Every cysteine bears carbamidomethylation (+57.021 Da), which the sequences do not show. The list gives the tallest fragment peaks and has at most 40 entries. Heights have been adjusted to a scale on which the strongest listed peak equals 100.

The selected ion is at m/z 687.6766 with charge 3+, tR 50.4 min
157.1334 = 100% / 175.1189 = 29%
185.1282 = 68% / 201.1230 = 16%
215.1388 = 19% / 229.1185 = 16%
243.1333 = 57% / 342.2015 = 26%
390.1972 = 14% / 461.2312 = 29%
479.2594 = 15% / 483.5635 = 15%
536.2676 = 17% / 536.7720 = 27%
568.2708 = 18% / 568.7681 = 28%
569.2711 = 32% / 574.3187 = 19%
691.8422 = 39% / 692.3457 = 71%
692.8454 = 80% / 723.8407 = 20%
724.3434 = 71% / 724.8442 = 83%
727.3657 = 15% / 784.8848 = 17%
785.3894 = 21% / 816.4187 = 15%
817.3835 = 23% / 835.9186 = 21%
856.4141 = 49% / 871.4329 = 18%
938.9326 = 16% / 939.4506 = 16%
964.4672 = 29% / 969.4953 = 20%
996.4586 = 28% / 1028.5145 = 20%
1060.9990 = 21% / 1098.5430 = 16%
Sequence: RVVEENELEM(+15.99)EIIANEK (99%)
PTMs: oxidation on M10 | Elemental formula: C86H145N23O33S | Precursor mass error: -0.8 ppm | Backbone bonds with an ion: 8 of 16 | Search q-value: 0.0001 | Species: Aspergillus brasiliensis | Observed mass: 2060.008 Da | Residues whose order the peaks leave open: R1-E5, M10-I12, N15-K17
Peak annotations:
390.1972 → y3
461.2312 → y4
574.3187 → y5
724.8442 → y12^2+
727.3657 → b6
856.4141 → b7
969.4953 → b8
1098.5430 → b9
692.8454 → y12-CH4SO^2+

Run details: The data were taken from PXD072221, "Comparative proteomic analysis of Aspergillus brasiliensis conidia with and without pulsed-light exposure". Sample species: Aspergillus brasiliensis CBS 101740. For digestion, trypsin was used. The peptides were measured on Q Exactive HF.